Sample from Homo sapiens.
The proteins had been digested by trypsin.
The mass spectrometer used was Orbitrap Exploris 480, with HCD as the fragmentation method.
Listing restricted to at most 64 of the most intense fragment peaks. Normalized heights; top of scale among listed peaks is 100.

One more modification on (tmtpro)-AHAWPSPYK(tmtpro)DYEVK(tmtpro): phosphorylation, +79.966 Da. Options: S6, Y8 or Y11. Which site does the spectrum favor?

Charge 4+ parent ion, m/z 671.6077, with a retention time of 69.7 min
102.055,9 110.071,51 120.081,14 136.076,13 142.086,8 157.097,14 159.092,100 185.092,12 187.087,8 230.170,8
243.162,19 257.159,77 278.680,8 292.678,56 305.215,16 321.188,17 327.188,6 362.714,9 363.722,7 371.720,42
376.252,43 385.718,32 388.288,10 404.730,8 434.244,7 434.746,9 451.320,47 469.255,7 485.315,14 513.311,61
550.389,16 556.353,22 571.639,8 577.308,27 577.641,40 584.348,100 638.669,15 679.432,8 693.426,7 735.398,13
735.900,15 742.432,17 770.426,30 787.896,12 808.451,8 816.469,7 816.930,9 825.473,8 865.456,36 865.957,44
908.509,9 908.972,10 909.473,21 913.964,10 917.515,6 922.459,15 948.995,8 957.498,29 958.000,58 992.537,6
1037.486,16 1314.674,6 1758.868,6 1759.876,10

Localized to Y11: (tmtpro)-AHAWPSPYK(tmtpro)DY(ph)EVK(tmtpro). Y11 accounts for y6(2+) at 735.398, y4 at 922.459 and y5 at 1037.486, which Y8 cannot do. ion(s): y8(3+) at 577.308, y8(2+) at 865.456 and y5 at 1037.486 | fits: Y11 | does not fit: S6.

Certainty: 0.99
Matched peaks: E immonium 102.055, H immonium 110.071, Y immonium 136.076, internal PS-CO 157.097, W immonium 159.092, internal PS 185.092, b2(2+) 257.159, b3(2+) 292.678, cleaved tag 305.215, b1 376.252, b4(2+) 385.718, b5(2+) 434.244, y1 451.320, a2 485.315, b2 513.311, y2 550.389, a3 556.353, y8(3+) 577.308, y8(3+) M+1 577.641, b3 584.348, y10(3+) 638.669, y3 679.432, internal PYK(tmtpro) 693.426, y6(2+) 735.398, y6(2+) M+1 735.900, a4 742.432, b4 770.426, internal PYK(tmtpro)D 808.451, y7(2+) 816.930, y8(2+) 865.456, y8(2+) M+1 865.957, y9(2+) 908.972, y9(2+) M+1 909.473, y4 922.459, y10-NH3(2+) 948.995, y10(2+) 957.498, y10(2+) M+1 958.000, internal PSPYK(tmtpro)D 992.537, y5 1037.486